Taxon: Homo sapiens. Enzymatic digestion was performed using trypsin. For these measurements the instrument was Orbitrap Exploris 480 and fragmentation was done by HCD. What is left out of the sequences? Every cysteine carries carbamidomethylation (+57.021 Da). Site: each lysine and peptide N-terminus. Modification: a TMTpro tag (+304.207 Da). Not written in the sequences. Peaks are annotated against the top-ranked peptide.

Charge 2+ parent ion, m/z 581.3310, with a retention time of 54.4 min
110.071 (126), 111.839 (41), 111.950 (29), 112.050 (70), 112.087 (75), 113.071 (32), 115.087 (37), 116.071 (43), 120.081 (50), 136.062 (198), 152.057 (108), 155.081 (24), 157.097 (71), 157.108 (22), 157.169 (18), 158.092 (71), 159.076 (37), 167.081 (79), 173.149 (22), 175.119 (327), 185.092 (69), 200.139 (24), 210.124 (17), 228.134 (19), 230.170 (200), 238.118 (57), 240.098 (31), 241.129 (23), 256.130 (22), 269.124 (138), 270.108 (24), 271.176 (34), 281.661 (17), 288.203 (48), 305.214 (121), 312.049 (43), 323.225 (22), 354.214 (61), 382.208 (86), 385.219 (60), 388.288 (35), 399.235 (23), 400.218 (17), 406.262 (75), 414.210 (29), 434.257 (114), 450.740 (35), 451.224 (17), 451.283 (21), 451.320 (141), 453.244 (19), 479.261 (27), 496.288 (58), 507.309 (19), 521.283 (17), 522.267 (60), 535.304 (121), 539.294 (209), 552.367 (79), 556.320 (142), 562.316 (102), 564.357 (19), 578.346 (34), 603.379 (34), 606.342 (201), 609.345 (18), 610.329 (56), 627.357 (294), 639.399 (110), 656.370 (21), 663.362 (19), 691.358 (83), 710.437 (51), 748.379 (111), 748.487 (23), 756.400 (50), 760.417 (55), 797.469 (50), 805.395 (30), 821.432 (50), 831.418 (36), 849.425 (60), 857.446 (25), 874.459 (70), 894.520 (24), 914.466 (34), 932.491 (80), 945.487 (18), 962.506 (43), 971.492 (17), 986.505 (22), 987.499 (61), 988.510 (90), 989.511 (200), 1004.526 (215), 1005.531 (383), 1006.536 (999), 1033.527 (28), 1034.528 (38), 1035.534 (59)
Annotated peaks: 112.087 (imm. R-NH3), 157.108 (y1-H2O), 158.092 (y1-NH3), 175.119 (y1), 269.124 (internal PGN), 271.176 (y2-NH3), 288.203 (y2), 305.214 (tag ion), 382.208 (internal PGNL), 385.219 (y3-NH3), 406.262 (b1), 507.309 (a2), 535.304 (b2), 539.294 (y5-NH3), 556.320 (y5), 578.346 (a3), 606.342 (b3), 610.329 (y6-NH3), 627.357 (y6), 756.400 (y7), 760.417 (b5), 874.459 (b6)
Interpretation: TEAPGNLR (99%)
Modified residues: only the fixed ones; Elemental formula: C43[13C]7H85N13[15N]2O16; Calculated mass: 1160.6474 Da; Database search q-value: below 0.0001; Protein: GATOR2 complex protein WDR59 (WDR59, Q6PJI9); Protein positions: 591-598; Observed mass: 1160.647 Da
Probably mixed in: EQEGTPSASTK (3+, m/z 581.65): 451.320 (y1), 552.367 (y2), 562.316 (b2), 639.399 (y3), 691.358 (b3), 710.437 (y4), 748.379 (b4), 797.469 (y5), 849.425 (b5), 894.520 (y6)